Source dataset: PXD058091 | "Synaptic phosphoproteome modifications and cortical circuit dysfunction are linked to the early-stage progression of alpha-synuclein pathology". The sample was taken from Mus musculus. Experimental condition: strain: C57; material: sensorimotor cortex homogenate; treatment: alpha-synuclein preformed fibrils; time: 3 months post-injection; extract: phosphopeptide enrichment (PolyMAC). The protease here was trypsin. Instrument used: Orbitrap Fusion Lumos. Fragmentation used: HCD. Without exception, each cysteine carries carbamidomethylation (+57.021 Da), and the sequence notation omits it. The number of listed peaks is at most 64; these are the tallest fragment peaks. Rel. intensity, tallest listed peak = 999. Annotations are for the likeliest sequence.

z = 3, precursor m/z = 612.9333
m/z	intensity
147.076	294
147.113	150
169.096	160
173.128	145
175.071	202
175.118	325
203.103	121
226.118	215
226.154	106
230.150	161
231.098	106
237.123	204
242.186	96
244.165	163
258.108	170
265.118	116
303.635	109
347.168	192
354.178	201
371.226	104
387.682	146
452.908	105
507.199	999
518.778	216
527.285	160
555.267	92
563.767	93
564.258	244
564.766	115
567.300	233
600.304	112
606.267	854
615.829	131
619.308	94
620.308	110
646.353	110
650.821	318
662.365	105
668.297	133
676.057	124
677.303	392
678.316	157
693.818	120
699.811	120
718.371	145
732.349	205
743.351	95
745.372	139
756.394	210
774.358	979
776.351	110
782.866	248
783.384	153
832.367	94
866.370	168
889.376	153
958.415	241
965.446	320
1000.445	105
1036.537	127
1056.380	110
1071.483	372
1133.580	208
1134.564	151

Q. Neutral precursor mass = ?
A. The neutral mass is 1835.778 Da, from (m/z − 1.00728) × 3.

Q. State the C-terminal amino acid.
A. R, that is, arginine.

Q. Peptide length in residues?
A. The peptide is 16 residues long.

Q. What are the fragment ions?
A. 175.118 is y1 +R, 347.168 is y3 +GD, 507.199 is y4 +C, 606.267 is y5 +V, 303.635 is y5^2, 677.303 is y6 +A, 774.358 is y7 +P, 387.682 is y7^2, 889.376 is y8 +D, 1056.380 is y9 +S(+79.97), 699.811 is y12^2 +TKL, 175.071 is b2 +SS, 1071.483 is y10-H3PO4, 650.821 is y12-H3PO4^2, 732.349 is y13-H3PO4^2, 866.370 is y15-H2O^2, 258.108 is b3-H2O, 147.076 is a2, 169.096 is internal PA, 230.150 is internal TK, 237.123 is internal TY-CO, 242.186 is internal KL, 265.118 is internal TY

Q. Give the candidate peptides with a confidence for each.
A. {"SSTYTKLS(+79.97)DPAVCGDR": "very high, 99%"}

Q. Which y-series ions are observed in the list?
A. y1, y3, y4, y5, y6, y7, y8, y9 and y12.

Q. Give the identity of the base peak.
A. The annotation at m/z 507.199 is y4, which stands for the last 4 residues (CGDR), charge 1+.

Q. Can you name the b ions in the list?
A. b2.